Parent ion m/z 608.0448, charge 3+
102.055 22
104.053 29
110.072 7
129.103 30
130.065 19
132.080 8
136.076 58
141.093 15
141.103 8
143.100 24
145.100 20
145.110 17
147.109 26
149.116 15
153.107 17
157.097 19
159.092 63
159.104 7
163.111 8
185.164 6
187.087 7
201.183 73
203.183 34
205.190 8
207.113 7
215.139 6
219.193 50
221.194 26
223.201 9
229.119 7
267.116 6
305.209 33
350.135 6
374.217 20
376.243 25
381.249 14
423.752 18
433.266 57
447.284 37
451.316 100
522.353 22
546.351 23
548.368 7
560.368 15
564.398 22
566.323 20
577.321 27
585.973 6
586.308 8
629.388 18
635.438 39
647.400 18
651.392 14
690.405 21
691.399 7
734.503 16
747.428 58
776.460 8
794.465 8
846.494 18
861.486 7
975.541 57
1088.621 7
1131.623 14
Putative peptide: (itraq8)-SGQLGVEIVALK(itraq8)
Conf.: 99%
PTMs: an iTRAQ 8-plex tag on the N-terminus and an iTRAQ 8-plex tag on K12
Theoretical neutral mass: 1821.1185 Da
Error: -3.3 ppm
Cleavages seen: 9 of 11
Order not fixed by the main ion series: S1-Q3
Assigned peaks: Imm-E 102.055 | tag ion 305.209 | y1 451.316 | y2 564.398 | b3 577.321 | y3 635.438 | b4 690.405 | y4 734.503 | b5 747.428 | b6 846.494 | b7 975.541 | b8 1088.621

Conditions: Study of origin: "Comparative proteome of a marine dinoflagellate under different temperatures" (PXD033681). Source species: Prorocentrum donghaiense. Sample details: material: cells; medium: K medium in filtered seawater (30 psu); itraq mix: 19, 22, 25 and 28 °C, two biological replicates each. Proteins were cut into peptides with trypsin. Precursors were fragmented using HCD; instrument: Q Exactive.